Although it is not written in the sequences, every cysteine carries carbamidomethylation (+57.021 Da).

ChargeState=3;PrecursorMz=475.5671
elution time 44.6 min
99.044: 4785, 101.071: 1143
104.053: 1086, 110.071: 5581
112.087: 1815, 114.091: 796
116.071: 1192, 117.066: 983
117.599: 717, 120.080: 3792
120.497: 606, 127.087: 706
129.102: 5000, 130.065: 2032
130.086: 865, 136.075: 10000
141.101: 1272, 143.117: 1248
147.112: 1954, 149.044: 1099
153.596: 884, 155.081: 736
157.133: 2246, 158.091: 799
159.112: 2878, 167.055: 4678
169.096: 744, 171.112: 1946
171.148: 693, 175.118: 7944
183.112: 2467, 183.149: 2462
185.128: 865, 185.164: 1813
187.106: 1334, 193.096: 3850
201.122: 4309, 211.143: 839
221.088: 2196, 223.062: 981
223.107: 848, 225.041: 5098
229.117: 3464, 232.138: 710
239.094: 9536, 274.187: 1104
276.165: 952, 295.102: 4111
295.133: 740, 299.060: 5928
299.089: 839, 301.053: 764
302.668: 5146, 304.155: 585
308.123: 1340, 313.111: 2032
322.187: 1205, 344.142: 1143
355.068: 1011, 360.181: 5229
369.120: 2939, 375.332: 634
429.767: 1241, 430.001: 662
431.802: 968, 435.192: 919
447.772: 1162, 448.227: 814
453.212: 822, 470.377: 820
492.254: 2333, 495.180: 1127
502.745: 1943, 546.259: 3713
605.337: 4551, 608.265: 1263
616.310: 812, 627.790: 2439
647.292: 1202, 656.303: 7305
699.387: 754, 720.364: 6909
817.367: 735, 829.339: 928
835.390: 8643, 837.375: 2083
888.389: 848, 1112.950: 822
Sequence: IGYSVADDRWSR (confidence 99%)
Monoisotopic mass: 1423.6844 Da | Mass error: -3.5 ppm | Bond coverage: 9 of 11 | Source protein: Aminotransferase (NITMOv2_4823, A0A0K2GJS5) | Position in protein: 242-253 | Taxon: Nitrospira moscoviensis | Observed mass: 1423.679 Da | Stretches of unproven order: A6-D7, W10-S11
Peak labels:
175.118  y1 +R
448.227  y3 +WS
302.668  y4^2 +R
360.181  y5^2 +D
453.212  y7^2 +AD
502.745  y8^2 +V
546.259  y9^2 +S
627.790  y10^2 +Y
656.303  y11^2 +G
171.112  b2 +IG
158.091  y1-17
888.389  y7-17
647.292  y11-18^2
143.117  a2
308.123  GYS internal
112.087  immonium R-17
136.075  immonium Y

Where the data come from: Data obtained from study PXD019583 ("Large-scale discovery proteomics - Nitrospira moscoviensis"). Species: Nitrospira moscoviensis. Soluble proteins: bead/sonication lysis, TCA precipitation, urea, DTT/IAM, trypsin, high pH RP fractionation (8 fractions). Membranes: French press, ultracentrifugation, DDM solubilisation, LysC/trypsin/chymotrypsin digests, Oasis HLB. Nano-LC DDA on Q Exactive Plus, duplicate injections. Conditions of this sample: run type: fraction series; strain: M-1; genome: NZ_CP011801.1; material: cells; medium: NOB mineral salts medium with nitrite; setting: membrane bioreactor, steady state; extract: soluble protein fraction, high pH reversed-phase fractionated; fraction: high pH fraction 4. Proteins were proteolysed with trypsin.